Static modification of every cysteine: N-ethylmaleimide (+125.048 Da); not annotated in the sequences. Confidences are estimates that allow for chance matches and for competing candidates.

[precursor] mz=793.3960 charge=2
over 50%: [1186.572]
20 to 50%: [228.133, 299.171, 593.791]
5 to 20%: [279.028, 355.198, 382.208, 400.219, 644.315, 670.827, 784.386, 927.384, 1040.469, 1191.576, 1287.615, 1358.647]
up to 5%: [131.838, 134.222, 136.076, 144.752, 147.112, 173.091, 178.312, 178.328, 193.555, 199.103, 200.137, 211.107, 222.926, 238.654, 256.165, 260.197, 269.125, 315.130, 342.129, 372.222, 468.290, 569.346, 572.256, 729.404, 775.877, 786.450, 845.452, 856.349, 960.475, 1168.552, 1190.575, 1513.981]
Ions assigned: 147.112 -> y1 +K, 260.197 -> y2 +I, 468.290 -> y4 +HA, 569.346 -> y5 +T, 845.452 -> y7 +FE, 960.475 -> y8 +D, 1186.572 -> y10 +PE, 593.791 -> y10++, 1287.615 -> y11 +T, 644.315 -> y11++, 1358.647 -> y12 +A, 228.133 -> b2 +LN, 299.171 -> b3 +A, 400.219 -> b4 +T, 1168.552 -> y10-H2O, 670.827 -> y12-H2O++, 211.107 -> b2-NH3, 382.208 -> b4-H2O, 200.137 -> a2, 372.222 -> a4, 784.386 -> precursor-H2O++, 173.091 -> int(AT), 342.129 -> int(PED)
Putative peptide: LNATPEDFETHAIK
Conf.: 0.99
Lower-ranked matches: none
PTMs: none | Elemental formula: C70H108N18O24 | Error: -0.6 ppm | Bond coverage: 9 of 13 | Neutral mass: 1584.777 Da

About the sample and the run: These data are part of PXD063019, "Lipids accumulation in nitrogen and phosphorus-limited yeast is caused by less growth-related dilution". The study covers Yarrowia lipolytica and Rhodotorula toruloides. Digestion: trypsin. The data were collected using HCD fragmentation.